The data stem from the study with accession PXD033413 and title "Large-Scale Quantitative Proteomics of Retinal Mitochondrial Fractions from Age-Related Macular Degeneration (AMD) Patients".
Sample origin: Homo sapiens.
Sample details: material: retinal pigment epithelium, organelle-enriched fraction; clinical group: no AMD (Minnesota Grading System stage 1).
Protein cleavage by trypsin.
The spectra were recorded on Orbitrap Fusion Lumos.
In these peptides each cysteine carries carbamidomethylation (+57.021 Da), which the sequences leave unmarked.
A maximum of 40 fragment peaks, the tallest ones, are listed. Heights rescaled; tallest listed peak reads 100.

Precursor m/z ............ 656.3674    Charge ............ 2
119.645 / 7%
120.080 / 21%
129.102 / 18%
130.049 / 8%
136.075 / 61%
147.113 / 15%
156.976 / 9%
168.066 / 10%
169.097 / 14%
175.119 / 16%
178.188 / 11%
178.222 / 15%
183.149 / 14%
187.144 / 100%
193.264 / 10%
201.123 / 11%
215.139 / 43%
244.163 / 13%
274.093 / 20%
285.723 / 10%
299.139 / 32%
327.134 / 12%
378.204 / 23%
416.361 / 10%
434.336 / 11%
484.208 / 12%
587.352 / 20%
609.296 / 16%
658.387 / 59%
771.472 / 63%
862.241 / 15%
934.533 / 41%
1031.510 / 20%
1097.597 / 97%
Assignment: TIYYIAAELVR
Posterior probability: 0.99
Alternatives: none close
PTMs: none
Chemical formula: C62H98N14O17
Precursor error: -2.4 ppm
Protein match: Brefeldin A-inhibited guanine nucleotide-exchange protein 3 (ARFGEF3, Q5TH69)
Species: Homo sapiens
Precursor neutral mass: 1310.720 Da
Order not shown by the fragments: T1-I2, A7-V10
Fragment ions:
  136.075 imm. Y
  175.119 y(1)
  187.144 a(2)
  215.139 b(2)
  299.139 YY-CO internal
  327.134 YY internal
  378.204 b(3)
  587.352 y(5)
  658.387 y(6)
  771.472 y(7)
  934.533 y(8)
  1097.597 y(9)